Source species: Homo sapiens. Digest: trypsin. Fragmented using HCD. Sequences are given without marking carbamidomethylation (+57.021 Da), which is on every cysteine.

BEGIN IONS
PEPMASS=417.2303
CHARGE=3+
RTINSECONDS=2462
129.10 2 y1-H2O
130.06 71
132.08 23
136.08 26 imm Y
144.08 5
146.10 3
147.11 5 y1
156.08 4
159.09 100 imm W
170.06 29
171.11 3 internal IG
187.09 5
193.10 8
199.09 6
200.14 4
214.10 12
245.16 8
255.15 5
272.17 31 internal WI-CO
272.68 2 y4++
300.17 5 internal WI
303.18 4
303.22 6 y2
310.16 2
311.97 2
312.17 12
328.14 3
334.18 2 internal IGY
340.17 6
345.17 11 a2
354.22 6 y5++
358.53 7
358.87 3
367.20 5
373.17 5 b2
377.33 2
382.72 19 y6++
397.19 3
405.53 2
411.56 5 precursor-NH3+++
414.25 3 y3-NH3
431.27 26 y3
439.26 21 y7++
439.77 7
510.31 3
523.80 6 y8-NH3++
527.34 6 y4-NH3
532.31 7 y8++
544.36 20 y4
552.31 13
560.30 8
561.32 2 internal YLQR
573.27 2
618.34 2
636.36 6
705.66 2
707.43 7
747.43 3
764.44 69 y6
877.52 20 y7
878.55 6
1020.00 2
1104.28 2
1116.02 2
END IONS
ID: WWIGYLQRK
Reliability: 99%
Chemical formula: C62H88N16O12
Monoisotopic mass: 1248.6768 Da
Mass error: -6.1 ppm
Explained intensity: 57%
Source protein: Inactive ubiquitin thioesterase OTULINL (OTULINL, Q9NUU6)
Position in protein: 75-83
Measured neutral mass: 1248.669 Da
Residues the ladder does not order: none